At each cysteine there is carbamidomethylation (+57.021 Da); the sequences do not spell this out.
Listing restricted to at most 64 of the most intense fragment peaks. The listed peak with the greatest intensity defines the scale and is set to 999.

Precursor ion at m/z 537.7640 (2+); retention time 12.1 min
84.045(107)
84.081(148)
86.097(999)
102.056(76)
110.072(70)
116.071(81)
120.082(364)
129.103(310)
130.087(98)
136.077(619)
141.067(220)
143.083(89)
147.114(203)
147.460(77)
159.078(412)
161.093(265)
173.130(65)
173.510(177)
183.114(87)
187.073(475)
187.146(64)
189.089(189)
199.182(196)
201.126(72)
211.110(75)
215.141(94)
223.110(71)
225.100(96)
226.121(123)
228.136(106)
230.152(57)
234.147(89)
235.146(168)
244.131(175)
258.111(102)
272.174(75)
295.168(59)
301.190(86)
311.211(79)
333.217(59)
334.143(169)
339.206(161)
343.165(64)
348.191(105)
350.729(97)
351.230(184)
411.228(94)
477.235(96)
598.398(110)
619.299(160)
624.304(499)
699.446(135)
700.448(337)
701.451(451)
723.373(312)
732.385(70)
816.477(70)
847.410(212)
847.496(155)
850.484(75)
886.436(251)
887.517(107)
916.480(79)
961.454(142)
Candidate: TSYVFENSK (prob. 0.99)
Mods: none
Error: +9.8 ppm
Share of listed intensity explained: 35%
Bond coverage: 7 of 8
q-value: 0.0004
Source protein: Homocysteine/cysteine synthase (MET17, P06106)
Location: 33-41
Measured neutral mass: 1073.513 Da
Assignments:
ion	m/z
y(1)	147.114
y(2)	234.147
y(3)	348.191
y(4)	477.235
y(5)	624.304
y(6)	723.373
y(7)	886.436
b(2)	189.089
y(1)-H2O	129.103
y(1)-NH3	130.087
b(3)-H2O	334.143
a(2)	161.093
imm. E-H2O	84.045
imm. K-NH3	84.081
imm. E	102.056
imm. F	120.082
imm. Y	136.077

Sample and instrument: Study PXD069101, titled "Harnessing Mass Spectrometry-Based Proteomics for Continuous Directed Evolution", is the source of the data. Biological source: Saccharomyces cerevisiae. Recorded for this sample: method: nano C18 LC, Orbitrap Fusion DDA, label-free. Digested with trypsin. Fragment ions were generated by HCD.